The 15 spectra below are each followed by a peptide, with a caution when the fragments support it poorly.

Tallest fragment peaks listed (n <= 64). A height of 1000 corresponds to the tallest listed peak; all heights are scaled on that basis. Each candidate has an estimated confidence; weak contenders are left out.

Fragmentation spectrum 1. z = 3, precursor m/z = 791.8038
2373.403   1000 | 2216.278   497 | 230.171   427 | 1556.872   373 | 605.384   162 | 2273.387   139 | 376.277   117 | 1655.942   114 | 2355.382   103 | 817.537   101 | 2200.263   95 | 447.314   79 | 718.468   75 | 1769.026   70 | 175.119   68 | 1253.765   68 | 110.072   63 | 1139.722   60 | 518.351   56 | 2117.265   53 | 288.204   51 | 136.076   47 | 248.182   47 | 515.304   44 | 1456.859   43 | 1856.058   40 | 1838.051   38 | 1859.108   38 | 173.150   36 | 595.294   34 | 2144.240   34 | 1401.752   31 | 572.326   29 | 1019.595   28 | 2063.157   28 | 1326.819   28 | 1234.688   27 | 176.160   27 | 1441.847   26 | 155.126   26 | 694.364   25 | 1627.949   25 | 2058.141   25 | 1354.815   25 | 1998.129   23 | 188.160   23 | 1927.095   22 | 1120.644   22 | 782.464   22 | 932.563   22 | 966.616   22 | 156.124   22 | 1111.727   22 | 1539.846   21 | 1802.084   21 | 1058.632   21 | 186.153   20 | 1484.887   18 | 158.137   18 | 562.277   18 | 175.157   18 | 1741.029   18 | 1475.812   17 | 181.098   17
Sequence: [TMT6plex]-GK[Succinyl]GPLK[TMT6plex]NTSDVISAAK[TMT6plex] 0.90
Peak labels:
intact tag	230.171
y1+	376.277
y2+	447.314
b2+	515.304
y3+	518.351
b3+	572.326
y4+	605.384
y5+	718.468
b5+	782.464
y6+	817.537
y7+	932.563
y8+	1019.595
a6+	1111.727
y9+	1120.644
b6+	1139.722
y10+	1234.688
b7+	1253.765
a8+	1326.819
b8+	1354.815
b9+	1441.847
b10-NH3+	1539.846
b10+	1556.872
a11+	1627.949
b11+	1655.942
a12+	1741.029
b12+	1769.026
y13+	1802.084
b13-H2O+	1838.051
b13+	1856.058
y14+	1859.108
b14+	1927.095
b15+	1998.129
precursor+	2373.403

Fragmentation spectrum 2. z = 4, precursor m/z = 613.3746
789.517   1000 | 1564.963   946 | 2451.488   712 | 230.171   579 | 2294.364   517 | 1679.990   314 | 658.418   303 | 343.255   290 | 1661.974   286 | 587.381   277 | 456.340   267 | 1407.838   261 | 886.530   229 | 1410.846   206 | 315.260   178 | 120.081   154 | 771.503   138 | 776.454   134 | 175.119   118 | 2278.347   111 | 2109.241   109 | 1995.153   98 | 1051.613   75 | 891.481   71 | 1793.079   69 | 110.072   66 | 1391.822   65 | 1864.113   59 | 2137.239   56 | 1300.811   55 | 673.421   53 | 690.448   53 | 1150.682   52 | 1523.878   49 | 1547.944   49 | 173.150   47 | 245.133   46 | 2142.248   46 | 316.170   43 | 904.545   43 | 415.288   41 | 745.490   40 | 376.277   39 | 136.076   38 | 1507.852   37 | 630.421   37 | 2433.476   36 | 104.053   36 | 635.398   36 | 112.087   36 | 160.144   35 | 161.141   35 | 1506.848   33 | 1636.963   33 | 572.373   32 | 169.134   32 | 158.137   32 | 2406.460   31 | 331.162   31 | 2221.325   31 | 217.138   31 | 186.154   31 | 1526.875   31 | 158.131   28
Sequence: [TMT6plex]-ILMAIN[Deamidated]GK[TMT6plex]VFDVTK[TMT6plex]GR 0.99
Peak labels:
imm(M)	104.053
imm(R-NH3)	112.087
imm(F)	120.081
y1+	175.119
internal LM-CO	217.138
intact tag	230.171
internal LM	245.133
a1+	315.260
internal LMA	316.170
b1+	343.255
internal GK[TMT6plex]	415.288
b2+	456.340
y3-NH3+	572.373
b3+	587.381
a4+	630.421
b4+	658.418
y4-NH3+	673.421
y4+	690.448
b5+	771.503
y5+	789.517
b6+	886.530
y6+	904.545
y7+	1051.613
y8+	1150.682
b8+	1300.811
y10-NH3+	1547.944
y10+	1564.963
b11+	1661.974
y11+	1679.990
y12+	1793.079
y13+	1864.113
y14+	1995.153

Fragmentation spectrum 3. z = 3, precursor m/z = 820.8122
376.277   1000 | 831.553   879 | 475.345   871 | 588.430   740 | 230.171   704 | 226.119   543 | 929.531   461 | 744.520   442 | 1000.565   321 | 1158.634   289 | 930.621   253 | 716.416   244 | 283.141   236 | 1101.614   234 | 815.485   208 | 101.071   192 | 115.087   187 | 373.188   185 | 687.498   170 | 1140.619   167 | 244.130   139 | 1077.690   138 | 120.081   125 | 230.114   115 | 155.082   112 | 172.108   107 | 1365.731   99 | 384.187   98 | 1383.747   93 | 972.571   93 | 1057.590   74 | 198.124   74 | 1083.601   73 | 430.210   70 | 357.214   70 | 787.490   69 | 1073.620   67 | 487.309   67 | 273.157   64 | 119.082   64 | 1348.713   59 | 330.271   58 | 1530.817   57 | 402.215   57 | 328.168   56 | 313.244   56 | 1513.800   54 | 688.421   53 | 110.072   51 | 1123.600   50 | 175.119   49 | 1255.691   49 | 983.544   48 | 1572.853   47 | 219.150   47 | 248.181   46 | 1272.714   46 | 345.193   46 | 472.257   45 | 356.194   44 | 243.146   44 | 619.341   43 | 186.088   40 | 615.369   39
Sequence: TQEK[TMT6plex]VNATGPQFVSGVIVK[TMT6plex] 0.99
Peak labels:
imm(Q)	101.071
imm(F)	120.081
internal GP	155.082
internal NA	186.088
internal PQ-CO	198.124
internal PQ	226.119
b2+	230.114
intact tag	230.171
internal VSG	244.130
internal GPQ	283.141
internal SGVI	357.214
internal PQF	373.188
y1+	376.277
internal TGPQ	384.187
internal GPQF	430.210
internal PQFV	472.257
y2+	475.345
internal EK[TMT6plex]	487.309
y3+	588.430
internal QEK[TMT6plex]	615.369
b10-H2O++	619.341
y4+	687.498
a4+	688.421
b4+	716.416
y5+	744.520
a5+	787.490
b5+	815.485
y6+	831.553
b6+	929.531
y7+	930.621
a7+	972.571
b7-NH3+	983.544
b7+	1000.565
a8+	1073.620
y8+	1077.690
b8-H2O+	1083.601
b8+	1101.614
b9-H2O+	1140.619
b9+	1158.634
b10+	1255.691
b11-H2O+	1365.731
b11+	1383.747
b12-NH3+	1513.800
b12+	1530.817

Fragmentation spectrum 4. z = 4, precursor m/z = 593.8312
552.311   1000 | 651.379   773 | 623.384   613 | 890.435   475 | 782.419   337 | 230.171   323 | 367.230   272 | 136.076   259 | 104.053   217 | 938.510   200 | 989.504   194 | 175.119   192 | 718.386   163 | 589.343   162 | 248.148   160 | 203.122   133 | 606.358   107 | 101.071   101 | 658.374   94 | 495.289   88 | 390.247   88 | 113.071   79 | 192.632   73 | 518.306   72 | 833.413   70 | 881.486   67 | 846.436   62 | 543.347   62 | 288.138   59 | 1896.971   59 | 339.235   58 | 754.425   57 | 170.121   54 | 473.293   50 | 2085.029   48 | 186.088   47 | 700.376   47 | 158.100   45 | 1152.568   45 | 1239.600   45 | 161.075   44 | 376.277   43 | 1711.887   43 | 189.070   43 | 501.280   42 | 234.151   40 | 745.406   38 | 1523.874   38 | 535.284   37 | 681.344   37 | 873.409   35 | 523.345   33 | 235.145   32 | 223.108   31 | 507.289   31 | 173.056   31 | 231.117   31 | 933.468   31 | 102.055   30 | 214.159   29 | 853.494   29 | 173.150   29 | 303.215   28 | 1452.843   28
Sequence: GGAARPNGPAAGNK[TMT6plex]IC[Carbamidomethyl]QFK[TMT6plex] 0.65
Peak labels:
imm(Q)	101.071
b3+	186.088
intact tag	230.171
y1+	376.277
y2+	523.345
b8+	681.344
y8+	1452.843
y9+	1523.874

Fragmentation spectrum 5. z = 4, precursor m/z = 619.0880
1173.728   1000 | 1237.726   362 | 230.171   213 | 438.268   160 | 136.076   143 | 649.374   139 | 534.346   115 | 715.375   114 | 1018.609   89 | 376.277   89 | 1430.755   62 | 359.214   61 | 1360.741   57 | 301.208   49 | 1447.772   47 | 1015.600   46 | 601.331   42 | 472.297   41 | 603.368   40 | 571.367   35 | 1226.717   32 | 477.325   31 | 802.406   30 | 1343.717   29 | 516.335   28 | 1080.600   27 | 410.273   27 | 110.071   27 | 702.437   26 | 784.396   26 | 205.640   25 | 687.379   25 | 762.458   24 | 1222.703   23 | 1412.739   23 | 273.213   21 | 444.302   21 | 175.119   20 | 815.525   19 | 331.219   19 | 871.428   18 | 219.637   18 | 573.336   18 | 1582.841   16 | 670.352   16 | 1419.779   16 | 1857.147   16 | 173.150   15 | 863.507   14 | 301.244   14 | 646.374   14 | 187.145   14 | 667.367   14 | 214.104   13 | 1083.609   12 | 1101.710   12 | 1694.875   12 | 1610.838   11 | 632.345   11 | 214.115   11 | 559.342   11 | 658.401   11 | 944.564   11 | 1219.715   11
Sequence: [TMT6plex]-AHYNSSNK[TMT6plex]SYTLN[Deamidated]GTK[TMT6plex] 0.99
Peak labels:
imm(H)	110.071
imm(Y)	136.076
b2++	219.637
intact tag	230.171
a1+	273.213
b1+	301.208
y1+	376.277
a2+	410.273
b2+	438.268
y2+	477.325
y3-H2O+	516.335
y3+	534.346
internal SNK[TMT6plex]	559.342
a3+	573.336
b3+	601.331
y4-NH3+	632.345
internal SSNK[TMT6plex]	646.374
y4+	649.374
a4+	687.379
b4+	715.375
y5+	762.458
b5-H2O+	784.396
b5+	802.406
y6+	863.507
b6-H2O+	871.428
b8-NH3+	1343.717
b8+	1360.741
a9+	1419.779
b9-NH3+	1430.755
b9+	1447.772
a10+	1582.841
b10+	1610.838

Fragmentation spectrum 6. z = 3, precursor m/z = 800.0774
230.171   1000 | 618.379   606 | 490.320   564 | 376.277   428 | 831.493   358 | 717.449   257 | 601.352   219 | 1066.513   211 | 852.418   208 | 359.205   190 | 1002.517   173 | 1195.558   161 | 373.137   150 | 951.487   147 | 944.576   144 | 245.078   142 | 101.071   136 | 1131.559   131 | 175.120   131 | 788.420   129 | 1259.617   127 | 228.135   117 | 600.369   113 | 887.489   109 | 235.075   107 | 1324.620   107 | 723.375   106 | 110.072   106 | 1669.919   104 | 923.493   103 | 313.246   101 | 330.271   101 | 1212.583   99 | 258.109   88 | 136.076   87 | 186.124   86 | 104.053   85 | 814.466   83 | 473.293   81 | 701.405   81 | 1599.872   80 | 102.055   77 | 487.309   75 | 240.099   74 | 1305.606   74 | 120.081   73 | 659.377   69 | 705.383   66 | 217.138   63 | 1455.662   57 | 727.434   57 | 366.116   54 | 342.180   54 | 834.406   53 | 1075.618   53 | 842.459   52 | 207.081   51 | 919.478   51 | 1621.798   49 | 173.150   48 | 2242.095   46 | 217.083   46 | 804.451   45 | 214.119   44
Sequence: M[Oxidation]SMK[TMT6plex]EVDEQMLNVQNK[TMT6plex] 0.95
Peak labels:
imm(Q)	101.071
imm(E)	102.055
imm(M)	104.053
internal NV-CO	186.124
a2+	207.081
internal NV	214.119
internal DE-CO	217.083
internal LN	228.135
intact tag	230.171
b2+	235.075
internal EQ-H2O	240.099
internal DE	245.078
internal EQ	258.109
internal NVQ	342.180
b3+	366.116
internal DEQ	373.137
y1+	376.277
y2-NH3+	473.293
internal K[TMT6plex]E	487.309
y2+	490.320
y3-H2O+	600.369
y3-NH3+	601.352
y3+	618.379
b4-CH4SO+	659.377
internal K[TMT6plex]EVD	701.405
internal SMK[TMT6plex]E	705.383
y4+	717.449
b4+	723.375
b5-CH4SO+	788.420
y5-NH3+	814.466
y5+	831.493
b5-H2O+	834.406
b5+	852.418
b6-CH4SO+	887.489
a6+	923.493
y6+	944.576
b6+	951.487
b7-CH4SO+	1002.517
b7+	1066.513
y7+	1075.618
b8-CH4SO+	1131.559
b8+	1195.558
b9-CH4SO+	1259.617
b9-H2O+	1305.606

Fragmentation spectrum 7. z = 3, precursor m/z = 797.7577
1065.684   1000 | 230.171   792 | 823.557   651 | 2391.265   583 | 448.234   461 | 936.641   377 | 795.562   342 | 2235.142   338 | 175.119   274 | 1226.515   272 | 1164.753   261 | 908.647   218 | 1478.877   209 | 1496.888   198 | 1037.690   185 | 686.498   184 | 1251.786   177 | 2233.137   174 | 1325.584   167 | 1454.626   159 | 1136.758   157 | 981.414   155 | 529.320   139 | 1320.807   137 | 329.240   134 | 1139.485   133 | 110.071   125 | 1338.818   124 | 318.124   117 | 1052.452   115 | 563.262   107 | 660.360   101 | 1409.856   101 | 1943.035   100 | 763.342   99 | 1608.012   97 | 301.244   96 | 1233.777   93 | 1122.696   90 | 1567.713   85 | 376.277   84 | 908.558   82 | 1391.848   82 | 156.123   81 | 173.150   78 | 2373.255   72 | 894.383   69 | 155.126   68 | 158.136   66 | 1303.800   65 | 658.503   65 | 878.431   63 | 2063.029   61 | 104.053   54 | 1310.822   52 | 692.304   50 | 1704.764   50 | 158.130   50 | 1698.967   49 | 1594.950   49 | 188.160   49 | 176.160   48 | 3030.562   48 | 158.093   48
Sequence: [TMT6plex]-VK[TMT6plex]HLEVSSASMAEDLC[Carbamidomethyl]R isolated at M+1 0.99
Peak labels:
imm(M)	104.053
imm(H)	110.071
y1-NH3+	158.093
y1+	175.119
intact tag	230.171
a1+	301.244
y2-NH3+	318.124
b1+	329.240
y3+	448.234
y4+	563.262
a2+	658.503
b2+	686.498
y5+	692.304
y6+	763.342
a3+	795.562
b3+	823.557
y7+	894.383
a4+	908.647
b4+	936.641
y8+	981.414
a5+	1037.690
y9+	1052.452
b5+	1065.684
a6+	1136.758
y10+	1139.485
b6+	1164.753
y11+	1226.515
b7-H2O+	1233.777
b7+	1251.786
a8+	1310.822
b8-H2O+	1320.807
y12+	1325.584
b8+	1338.818
b9-H2O+	1391.848
b9+	1409.856
y13+	1454.626
b10-H2O+	1478.877
b10+	1496.888
y14+	1567.713
b12+	1698.967
y15+	1704.764
b14+	1943.035

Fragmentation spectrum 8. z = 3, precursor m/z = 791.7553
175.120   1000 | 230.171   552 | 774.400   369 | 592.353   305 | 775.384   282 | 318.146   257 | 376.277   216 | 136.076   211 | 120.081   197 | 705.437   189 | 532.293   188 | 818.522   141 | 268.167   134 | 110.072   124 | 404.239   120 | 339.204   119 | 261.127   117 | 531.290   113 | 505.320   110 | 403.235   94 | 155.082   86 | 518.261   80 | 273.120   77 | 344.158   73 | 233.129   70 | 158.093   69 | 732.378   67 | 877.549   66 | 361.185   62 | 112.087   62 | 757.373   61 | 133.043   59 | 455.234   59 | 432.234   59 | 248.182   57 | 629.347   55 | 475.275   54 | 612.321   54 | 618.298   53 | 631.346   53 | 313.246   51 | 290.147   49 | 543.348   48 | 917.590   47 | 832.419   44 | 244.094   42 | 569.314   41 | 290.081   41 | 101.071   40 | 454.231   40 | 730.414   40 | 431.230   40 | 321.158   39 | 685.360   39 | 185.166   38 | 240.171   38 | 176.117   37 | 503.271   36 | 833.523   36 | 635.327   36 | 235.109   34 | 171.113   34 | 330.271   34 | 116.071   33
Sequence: GQK[TMT6plex]C[Carbamidomethyl]EFQDAYVLLSEK[TMT6plex] 0.99
Peak labels:
imm(Q)	101.071
imm(F)	120.081
imm(C(cam))	133.043
imm(Y)	136.076
a2+	158.093
intact tag	230.171
y1+	376.277
y2+	505.320
b3+	543.348
y3+	592.353
y4+	705.437
y5+	818.522
b5+	832.419
y6+	917.590

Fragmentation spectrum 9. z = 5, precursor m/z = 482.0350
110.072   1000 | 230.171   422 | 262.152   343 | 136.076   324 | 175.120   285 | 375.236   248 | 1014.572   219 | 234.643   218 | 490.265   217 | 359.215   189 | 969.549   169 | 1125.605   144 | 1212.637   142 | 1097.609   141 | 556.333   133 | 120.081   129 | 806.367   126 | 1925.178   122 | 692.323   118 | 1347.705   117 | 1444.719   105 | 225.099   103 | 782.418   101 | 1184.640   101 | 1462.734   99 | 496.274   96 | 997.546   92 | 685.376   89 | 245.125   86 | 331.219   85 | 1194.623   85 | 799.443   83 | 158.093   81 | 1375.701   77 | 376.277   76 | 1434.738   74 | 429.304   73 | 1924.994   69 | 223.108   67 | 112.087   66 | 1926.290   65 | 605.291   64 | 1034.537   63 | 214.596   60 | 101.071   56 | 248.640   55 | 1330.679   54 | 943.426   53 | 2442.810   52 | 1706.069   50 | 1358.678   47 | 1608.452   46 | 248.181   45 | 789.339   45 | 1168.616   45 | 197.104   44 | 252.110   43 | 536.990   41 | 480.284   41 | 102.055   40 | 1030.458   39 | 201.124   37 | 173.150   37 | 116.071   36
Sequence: [TMT6plex]-EHFRPTQSYSHNSDDLSR isolated at M+1 0.99
Peak labels:
imm(Q)	101.071
imm(E)	102.055
imm(H)	110.072
imm(R-NH3)	112.087
imm(F)	120.081
imm(Y)	136.076
y1-NH3+	158.093
y1+	175.120
internal SH-CO	197.104
internal LS	201.124
internal SH	225.099
intact tag	230.171
y2-NH3+	245.125
b2++	248.640
internal HN	252.110
y2+	262.152
a1+	331.219
b1+	359.215
y3+	375.236
y4+	490.265
b2+	496.274
y5+	605.291
y6+	692.323
b4-NH3+	782.418
y7-NH3+	789.339
b4+	799.443
y7+	806.367
y8+	943.426
a6+	969.549
b6+	997.546
y9+	1030.458
a7+	1097.609
b7+	1125.605
a8+	1184.640
b8-H2O+	1194.623
b8+	1212.637
a9+	1347.705
b9-NH3+	1358.678
b9+	1375.701
a10+	1434.738
b10-H2O+	1444.719
b10+	1462.734

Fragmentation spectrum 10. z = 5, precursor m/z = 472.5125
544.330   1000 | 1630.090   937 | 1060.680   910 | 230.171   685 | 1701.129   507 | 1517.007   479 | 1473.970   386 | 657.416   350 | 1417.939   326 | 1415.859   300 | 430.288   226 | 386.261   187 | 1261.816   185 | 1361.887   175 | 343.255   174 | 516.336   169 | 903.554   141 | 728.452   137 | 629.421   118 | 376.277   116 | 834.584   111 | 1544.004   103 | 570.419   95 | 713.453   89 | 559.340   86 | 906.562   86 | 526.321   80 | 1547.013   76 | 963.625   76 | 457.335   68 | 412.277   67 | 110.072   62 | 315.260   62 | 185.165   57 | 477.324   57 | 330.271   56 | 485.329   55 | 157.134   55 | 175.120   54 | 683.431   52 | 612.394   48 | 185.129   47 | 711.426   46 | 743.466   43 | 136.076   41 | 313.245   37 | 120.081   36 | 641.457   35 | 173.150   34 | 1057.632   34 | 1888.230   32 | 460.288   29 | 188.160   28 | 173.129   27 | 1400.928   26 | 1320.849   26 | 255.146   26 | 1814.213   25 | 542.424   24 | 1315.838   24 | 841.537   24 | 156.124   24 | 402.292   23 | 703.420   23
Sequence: [TMT6plex]-LSNLALVK[TMT6plex]PEK[TMT6plex]TK[TMT6plex] isolated at M+1 0.99
Peak labels:
internal LA-CO	157.134
internal LA	185.129
intact tag	230.171
a1+	315.260
b1+	343.255
y1+	376.277
a2+	402.292
b2-H2O+	412.277
b2+	430.288
internal VK[TMT6plex]	457.335
y2+	477.324
a3+	516.336
b3-H2O+	526.321
b3+	544.330
internal LVK[TMT6plex]	570.419
a4+	629.421
internal ALVK[TMT6plex]	641.457
b4+	657.416
internal VK[TMT6plex]PE	683.431
b5-NH3+	711.426
b5+	728.452
y3+	834.584
b6+	841.537
y4+	963.625
y5+	1060.680
y6+	1417.939
y7+	1517.007
y8+	1630.090
y9+	1701.129
y10+	1814.213

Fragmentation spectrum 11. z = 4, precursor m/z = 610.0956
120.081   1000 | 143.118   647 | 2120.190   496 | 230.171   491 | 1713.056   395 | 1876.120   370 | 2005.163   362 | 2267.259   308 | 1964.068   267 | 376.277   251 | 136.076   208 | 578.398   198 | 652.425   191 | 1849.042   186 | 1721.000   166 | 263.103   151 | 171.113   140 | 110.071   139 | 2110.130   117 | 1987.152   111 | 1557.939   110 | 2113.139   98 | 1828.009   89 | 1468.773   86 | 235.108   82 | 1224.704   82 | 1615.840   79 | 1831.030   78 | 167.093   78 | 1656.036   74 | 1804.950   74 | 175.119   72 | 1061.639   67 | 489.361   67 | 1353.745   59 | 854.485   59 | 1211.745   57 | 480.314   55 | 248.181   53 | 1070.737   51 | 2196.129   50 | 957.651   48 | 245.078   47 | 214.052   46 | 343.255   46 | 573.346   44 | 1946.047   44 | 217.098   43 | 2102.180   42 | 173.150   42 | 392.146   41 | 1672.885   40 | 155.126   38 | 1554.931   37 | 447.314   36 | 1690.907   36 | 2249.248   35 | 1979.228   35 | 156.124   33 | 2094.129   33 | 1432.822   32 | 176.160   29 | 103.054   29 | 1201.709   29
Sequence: GLFDEYGSK[TMT6plex]K[TMT6plex]SDYIK[TMT6plex] 0.99
Peak labels:
imm(F)	120.081
imm(Y)	136.076
a2+	143.118
b2+	171.113
intact tag	230.171
internal FD-CO	235.108
internal DE	245.078
internal FD	263.103
y1+	376.277
internal FDE	392.146
y2+	489.361
y3+	652.425
y5+	854.485
y6+	1211.745
y8+	1656.036
y9+	1713.056
y10+	1876.120
y11-H2O+	1987.152
y11+	2005.163
y12-H2O+	2102.180
y12+	2120.190
y13-H2O+	2249.248
y13+	2267.259

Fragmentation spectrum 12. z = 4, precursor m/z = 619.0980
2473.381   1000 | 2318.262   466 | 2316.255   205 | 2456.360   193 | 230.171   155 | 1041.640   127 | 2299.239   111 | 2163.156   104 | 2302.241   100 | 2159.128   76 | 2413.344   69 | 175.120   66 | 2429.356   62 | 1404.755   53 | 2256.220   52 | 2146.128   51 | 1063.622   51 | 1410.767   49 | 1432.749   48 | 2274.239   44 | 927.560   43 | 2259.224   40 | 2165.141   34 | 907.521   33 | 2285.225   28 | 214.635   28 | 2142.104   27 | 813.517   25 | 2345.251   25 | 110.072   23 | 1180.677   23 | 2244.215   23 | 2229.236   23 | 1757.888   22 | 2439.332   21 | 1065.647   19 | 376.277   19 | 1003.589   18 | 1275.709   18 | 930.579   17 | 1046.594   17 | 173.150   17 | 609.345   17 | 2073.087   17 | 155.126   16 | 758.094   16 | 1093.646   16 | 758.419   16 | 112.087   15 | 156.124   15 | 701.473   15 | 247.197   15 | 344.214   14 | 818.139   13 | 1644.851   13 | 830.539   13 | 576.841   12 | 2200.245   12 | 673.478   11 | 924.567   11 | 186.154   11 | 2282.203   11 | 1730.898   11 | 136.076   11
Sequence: [TMT6plex]-NK[TMT6plex]QTYSTEPNNLK[TMT6plex]AR plus a sodium ion in place of a proton (+21.982 Da), site not determined 0.75
Peak labels:
imm(R-NH3)	112.087
imm(Y)	136.076
y1+	175.120
intact tag	230.171
b1+	344.214
a2+	673.478
b2+	701.473
y5-NH3+	813.517
y5+	830.539
y6-NH3+	927.560
b4+	930.579
y7+	1041.640
a5+	1065.647
b5+	1093.646
b6+	1180.677
y9-H2O+	1275.709
a8+	1404.755
b8+	1432.749
y12+	1644.851
b11+	1757.888
precursor+	2473.381

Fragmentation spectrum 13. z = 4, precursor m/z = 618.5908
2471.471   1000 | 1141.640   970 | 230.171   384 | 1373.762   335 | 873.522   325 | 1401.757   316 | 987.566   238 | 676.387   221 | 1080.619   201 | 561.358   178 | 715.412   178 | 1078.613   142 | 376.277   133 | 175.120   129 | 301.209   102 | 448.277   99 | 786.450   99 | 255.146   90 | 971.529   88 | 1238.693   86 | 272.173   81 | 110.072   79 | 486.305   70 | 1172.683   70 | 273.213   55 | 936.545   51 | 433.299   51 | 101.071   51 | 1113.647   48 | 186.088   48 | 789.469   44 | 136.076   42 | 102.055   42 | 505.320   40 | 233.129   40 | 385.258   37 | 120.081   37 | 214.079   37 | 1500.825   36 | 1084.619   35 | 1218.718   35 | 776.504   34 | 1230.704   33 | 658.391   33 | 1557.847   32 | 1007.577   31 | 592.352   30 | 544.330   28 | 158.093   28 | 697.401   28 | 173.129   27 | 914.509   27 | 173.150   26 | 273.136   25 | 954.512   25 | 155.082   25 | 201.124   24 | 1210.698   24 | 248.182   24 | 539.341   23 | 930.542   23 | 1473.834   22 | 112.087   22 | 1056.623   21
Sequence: [TMT6plex]-K[TMT6plex]NGN[Deamidated]GGPGPYVGQAGTATLPR 0.65 / [TMT6plex]-K[TMT6plex]N[Deamidated]GNGGPGPYVGQAGTATLPR 0.35
Peak labels for the leading candidate:
imm(Q)	101.071
imm(R-NH3)	112.087
imm(Y)	136.076
internal GP	155.082
y1-NH3+	158.093
y1+	175.120
internal GQ	186.088
intact tag	230.171
y2-NH3+	255.146
y2+	272.173
y3+	385.258
y4+	486.305
y6+	658.391
y7-H2O+	697.401
y7+	715.412
y8+	786.450
b4+	873.522
y9+	914.509
b5+	930.542
y10-NH3+	954.512
y10+	971.529
b6+	987.566
a7+	1056.623
b7+	1084.619
a8+	1113.647
b8+	1141.640
a9+	1210.698
b9+	1238.693
a10+	1373.762
b10+	1401.757
b11+	1500.825
b12+	1557.847

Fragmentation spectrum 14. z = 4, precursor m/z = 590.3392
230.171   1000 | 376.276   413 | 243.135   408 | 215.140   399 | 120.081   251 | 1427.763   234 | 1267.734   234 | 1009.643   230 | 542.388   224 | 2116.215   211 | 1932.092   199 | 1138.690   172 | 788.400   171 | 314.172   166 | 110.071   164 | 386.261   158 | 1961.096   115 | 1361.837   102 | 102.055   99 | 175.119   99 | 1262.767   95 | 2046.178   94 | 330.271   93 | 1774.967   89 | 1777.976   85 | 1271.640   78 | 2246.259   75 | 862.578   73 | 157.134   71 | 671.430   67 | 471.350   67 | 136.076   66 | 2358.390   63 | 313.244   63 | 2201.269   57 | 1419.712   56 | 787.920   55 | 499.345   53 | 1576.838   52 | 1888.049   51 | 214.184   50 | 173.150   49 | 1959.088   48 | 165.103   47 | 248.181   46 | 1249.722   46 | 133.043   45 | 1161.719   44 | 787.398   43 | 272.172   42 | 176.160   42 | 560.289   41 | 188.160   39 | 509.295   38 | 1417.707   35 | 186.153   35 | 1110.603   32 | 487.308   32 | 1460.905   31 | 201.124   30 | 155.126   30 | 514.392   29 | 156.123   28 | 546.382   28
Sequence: LEALK[TMT6plex]FC[Carbamidomethyl]EEFK[TMT6plex]EK[TMT6plex] 0.99
Peak labels:
imm(E)	102.055
imm(F)	120.081
imm(C(cam))	133.043
a2+	215.140
intact tag	230.171
b2+	243.135
b3+	314.172
y1+	376.276
internal LK[TMT6plex]	471.350
y2-H2O+	487.308
internal ALK[TMT6plex]	542.388
internal EALK[TMT6plex]	671.430
y8++	787.920
y3+	862.578
y4+	1009.643
y5+	1138.690
y6-H2O+	1249.722
y6+	1267.734
y7+	1427.763
y9+	1932.092
y11+	2116.215

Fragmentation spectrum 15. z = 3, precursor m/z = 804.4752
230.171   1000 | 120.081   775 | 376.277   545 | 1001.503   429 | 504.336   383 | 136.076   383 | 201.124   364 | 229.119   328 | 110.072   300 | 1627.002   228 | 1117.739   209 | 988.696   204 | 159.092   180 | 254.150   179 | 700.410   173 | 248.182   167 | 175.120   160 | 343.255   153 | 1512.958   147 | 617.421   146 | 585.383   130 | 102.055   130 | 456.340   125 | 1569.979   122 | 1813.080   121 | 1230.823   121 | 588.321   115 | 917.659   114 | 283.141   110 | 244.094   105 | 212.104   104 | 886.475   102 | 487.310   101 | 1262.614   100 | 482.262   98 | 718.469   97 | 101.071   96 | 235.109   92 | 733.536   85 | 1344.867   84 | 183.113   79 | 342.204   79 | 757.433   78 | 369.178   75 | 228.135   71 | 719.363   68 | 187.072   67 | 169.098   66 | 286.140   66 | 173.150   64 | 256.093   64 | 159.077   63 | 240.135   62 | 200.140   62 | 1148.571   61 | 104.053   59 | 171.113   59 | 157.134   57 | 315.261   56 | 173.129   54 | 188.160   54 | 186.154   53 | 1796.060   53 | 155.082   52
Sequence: DLLGTVWGGPANLEAIAK[TMT6plex]K[TMT6plex] 0.99
Peak labels:
imm(E)	102.055
imm(W)	159.092
a2+	201.124
internal GGP	212.104
b2+	229.119
intact tag	230.171
internal PAN	283.141
b3+	342.204
y1+	376.277
b5-H2O+	482.262
y2+	733.536
y4+	917.659
y5+	988.696
y6+	1117.739
y7+	1230.823
y8+	1344.867
y10+	1512.958
y11+	1569.979
y12+	1627.002
y13-NH3+	1796.060
y13+	1813.080

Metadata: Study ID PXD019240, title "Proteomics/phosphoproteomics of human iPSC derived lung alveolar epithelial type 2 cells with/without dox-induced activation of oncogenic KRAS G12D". Derived from Homo sapiens. The digestion used trypsin. Note that the instrument was Q Exactive HF-X. These are deconvoluted peaks, so an ion of higher charge, the precursor included, can appear at its 1+ m/z.